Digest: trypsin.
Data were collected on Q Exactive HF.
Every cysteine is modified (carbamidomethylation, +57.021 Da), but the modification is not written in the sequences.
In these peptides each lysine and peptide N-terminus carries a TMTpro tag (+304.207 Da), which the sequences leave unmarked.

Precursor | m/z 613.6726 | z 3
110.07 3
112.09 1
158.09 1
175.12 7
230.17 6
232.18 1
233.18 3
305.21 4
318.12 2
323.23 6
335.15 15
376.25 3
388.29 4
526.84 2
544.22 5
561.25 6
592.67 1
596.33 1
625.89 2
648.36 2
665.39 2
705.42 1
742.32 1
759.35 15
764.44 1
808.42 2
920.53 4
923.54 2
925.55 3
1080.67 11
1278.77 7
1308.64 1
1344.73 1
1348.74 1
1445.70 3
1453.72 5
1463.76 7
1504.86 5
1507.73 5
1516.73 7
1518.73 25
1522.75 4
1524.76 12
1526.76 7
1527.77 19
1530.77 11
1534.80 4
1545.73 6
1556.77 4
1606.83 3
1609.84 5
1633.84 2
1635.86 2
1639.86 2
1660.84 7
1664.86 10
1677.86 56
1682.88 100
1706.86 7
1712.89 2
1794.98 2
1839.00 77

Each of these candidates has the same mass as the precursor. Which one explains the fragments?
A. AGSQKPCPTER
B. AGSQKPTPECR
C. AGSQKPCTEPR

B, which is AGSQKPTPECR.

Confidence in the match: near certain
Interpreted peaks:
Imm-R-NH3: 112.09
y1-NH3: 158.09
y1: 175.12
cleaved tag: 305.21
y2-NH3: 318.12
y2: 335.15
b1: 376.25
y4-NH3: 544.22
y4: 561.25
y7++: 596.33
b4: 648.36
y6-NH3: 742.32
y6: 759.35
b5: 1080.67
b7: 1278.77
y10: 1463.76
b9: 1504.86
p: 1839.00